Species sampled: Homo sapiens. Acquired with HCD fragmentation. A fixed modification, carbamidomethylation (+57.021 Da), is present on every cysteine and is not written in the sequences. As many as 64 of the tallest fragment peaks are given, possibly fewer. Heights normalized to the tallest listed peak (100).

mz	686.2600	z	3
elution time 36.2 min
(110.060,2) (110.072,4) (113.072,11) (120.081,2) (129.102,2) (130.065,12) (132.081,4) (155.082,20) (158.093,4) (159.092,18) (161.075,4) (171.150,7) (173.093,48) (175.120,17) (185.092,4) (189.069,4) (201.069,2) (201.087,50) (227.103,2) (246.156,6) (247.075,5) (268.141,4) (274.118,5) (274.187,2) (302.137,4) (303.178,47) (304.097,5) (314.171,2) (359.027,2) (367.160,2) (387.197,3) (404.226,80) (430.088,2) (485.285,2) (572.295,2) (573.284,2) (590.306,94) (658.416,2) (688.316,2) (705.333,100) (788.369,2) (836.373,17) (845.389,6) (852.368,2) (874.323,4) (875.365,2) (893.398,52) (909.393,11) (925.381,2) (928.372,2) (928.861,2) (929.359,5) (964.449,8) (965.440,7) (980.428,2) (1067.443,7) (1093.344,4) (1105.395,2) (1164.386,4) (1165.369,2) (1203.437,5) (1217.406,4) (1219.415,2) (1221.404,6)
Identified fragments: y(1)+ +R at 175.120, y(2)+ +A at 246.156, y(3)+ +G at 303.178, y(4)+ +T at 404.226, y(5)+ +W at 590.306, y(6)+ +D at 705.333, y(7)+ +M[Oxidation] at 852.368, y(8)+ +G at 909.393, y(9)+ +A at 980.428, y(1)-NH3+ at 158.093, y(4)-NH3+ at 387.197, y(5)-H2O+ at 572.295, y(5)-NH3+ at 573.284, y(7)-CH4SO+ at 788.369, y(8)-CH4SO+ at 845.389, imm(H) at 110.072, imm(W) at 159.092
Proposed peptide: ETTCHCQCAGM[Oxidation]DWTGAR
How sure: 60%
Also possible: ETTCH[Oxidation]CQCAGMDWTGAR - 30%
Too few site-determining ions to place the modification firmly.
Source protein: Resistin (RETN, Q9HD89)
Species: Homo sapiens
Neutral mass: 2055.758 Da